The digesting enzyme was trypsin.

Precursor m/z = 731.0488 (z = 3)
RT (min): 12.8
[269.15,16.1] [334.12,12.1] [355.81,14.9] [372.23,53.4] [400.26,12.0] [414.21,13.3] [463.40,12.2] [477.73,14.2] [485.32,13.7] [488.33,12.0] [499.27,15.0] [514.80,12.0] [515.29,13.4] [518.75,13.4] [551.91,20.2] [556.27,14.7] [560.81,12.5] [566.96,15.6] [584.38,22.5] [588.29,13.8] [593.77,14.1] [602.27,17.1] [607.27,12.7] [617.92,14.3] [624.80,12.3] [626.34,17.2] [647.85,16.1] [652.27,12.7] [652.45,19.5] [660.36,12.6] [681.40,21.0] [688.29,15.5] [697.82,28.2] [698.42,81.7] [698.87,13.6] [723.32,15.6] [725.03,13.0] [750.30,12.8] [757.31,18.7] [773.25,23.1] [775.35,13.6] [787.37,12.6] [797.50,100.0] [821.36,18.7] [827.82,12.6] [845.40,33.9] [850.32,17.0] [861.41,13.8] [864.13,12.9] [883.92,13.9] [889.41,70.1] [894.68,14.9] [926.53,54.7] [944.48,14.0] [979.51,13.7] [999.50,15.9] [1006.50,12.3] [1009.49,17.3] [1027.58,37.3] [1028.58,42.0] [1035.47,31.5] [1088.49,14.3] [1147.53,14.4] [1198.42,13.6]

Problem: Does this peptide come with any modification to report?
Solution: No modification to report.

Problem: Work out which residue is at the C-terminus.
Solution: Residue: lysine (K).

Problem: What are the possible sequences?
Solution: {"SKALDMENFQTEVNVLPGAK": 0.99}

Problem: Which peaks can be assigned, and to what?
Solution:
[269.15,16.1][?] [334.12,12.1][?] [355.81,14.9][?] [372.23,53.4][y4+] [400.26,12.0][b4+] [414.21,13.3][?] [463.40,12.2][?] [477.73,14.2][?] [485.32,13.7][?] [488.33,12.0][?] [499.27,15.0][?] [514.80,12.0][?] [515.29,13.4][b5+] [518.75,13.4][b9++] [551.91,20.2][?] [556.27,14.7][?] [560.81,12.5][?] [566.96,15.6][?] [584.38,22.5][y6+] [588.29,13.8][?] [593.77,14.1][?] [602.27,17.1][?] [607.27,12.7][?] [617.92,14.3][?] [624.80,12.3][?] [626.34,17.2][?] [647.85,16.1][?] [652.27,12.7][?] [652.45,19.5][?] [660.36,12.6][?] [681.40,21.0][y7-NH3+] [688.29,15.5][?] [697.82,28.2][b12++] [698.42,81.7][y7+] [698.87,13.6][?] [723.32,15.6][?] [725.03,13.0][p-H2O+++] [750.30,12.8][?] [757.31,18.7][?] [773.25,23.1][?] [775.35,13.6][b7+] [787.37,12.6][?] [797.50,100.0][y8+] [821.36,18.7][?] [827.82,12.6][?] [845.40,33.9][b15-NH3++] [850.32,17.0][?] [861.41,13.8][?] [864.13,12.9][?] [883.92,13.9][?] [889.41,70.1][b8+] [894.68,14.9][?] [926.53,54.7][y9+] [944.48,14.0][y17-NH3++] [979.51,13.7][y18-H2O++] [999.50,15.9][?] [1006.50,12.3][?] [1009.49,17.3][?] [1027.58,37.3][y10+] [1028.58,42.0][y10+ 13C] [1035.47,31.5][?] [1088.49,14.3][?] [1147.53,14.4][b10-NH3+] [1198.42,13.6][?]

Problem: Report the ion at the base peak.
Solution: The ion observed at m/z 797.50 is y8+. It represents the last 8 residues (VNVLPGAK), charge 1+.